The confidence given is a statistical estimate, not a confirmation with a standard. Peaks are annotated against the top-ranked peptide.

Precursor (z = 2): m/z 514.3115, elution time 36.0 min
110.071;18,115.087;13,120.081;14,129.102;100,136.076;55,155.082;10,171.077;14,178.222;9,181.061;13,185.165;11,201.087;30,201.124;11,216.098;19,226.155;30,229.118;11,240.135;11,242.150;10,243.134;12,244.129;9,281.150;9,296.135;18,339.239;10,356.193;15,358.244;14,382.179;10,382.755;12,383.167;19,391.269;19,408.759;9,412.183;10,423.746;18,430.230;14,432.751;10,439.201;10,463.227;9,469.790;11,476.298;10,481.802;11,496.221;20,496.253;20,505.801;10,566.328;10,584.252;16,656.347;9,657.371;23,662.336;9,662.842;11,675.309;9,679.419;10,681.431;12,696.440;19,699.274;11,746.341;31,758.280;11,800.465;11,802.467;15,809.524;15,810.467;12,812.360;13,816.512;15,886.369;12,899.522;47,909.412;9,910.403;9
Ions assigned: 899.522 -> y8 | 201.087 -> y2-H2O | 226.155 -> b2 | 696.440 -> b6 | 802.467 -> y7 | 809.524 -> b7 | 469.790 -> b8^2 | 679.419 -> b6-NH3 | 505.801 -> p-NH3^2
What it could be:
- KPTKIQIEA	firm
Share of listed intensity explained: 18% | Backbone bonds with an ion: 5 of 8 | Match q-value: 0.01 | From protein: Probable ATP-dependent RNA helicase DDX47 (DDX47, Q9H0S4) | Species: Homo sapiens | Precursor neutral mass: 1026.608 Da | Residues the ladder does not order: T3-Q6

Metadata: Source species: Homo sapiens. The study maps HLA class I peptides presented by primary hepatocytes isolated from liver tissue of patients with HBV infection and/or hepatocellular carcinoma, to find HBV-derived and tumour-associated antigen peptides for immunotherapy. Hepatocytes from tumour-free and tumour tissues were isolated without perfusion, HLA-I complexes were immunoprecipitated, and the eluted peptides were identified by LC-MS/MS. Sample conditions: extract: HLA-I bound peptides (immunoprecipitation). Prep note: protease digestion skipped. Mass spectrometer Orbitrap Fusion Lumos, fragmentation HCD.